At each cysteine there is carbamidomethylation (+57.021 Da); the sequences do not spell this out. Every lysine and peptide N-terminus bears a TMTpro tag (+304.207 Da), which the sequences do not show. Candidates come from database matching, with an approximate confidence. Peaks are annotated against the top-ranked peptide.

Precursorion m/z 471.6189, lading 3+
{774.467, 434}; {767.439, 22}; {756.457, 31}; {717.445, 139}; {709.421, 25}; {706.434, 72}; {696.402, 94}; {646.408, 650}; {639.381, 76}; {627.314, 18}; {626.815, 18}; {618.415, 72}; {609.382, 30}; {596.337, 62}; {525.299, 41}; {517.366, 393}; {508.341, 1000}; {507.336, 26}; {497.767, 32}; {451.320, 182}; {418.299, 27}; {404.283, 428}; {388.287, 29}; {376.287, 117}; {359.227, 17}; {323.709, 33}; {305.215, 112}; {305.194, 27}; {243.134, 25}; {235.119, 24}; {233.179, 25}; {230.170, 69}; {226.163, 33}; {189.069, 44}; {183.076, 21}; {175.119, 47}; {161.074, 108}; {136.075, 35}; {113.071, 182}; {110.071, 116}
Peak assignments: y1 at 451.320, y1^2+ at 226.163, y2 at 508.341, y3 at 639.381, y4 at 696.402, y5 at 767.439, b1 at 404.283, b2 at 517.366, b3 at 646.408, b4 at 717.445, b5 at 774.467, b5-H2O at 756.457, a1 at 376.287, a3 at 618.415, internal GM-CO at 161.074, internal GM at 189.069, internal LE at 243.134, intact tag at 305.215
Sequences that fit:
1. VLEAGMGK: 99%
Monoisotopic mass: 1411.8354 Da
Cleavages seen: 7 of 7
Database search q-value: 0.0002

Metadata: Species: Homo sapiens. Experimental condition: material: cells. Digestion of the proteins employed trypsin. How were the ions fragmented? By HCD.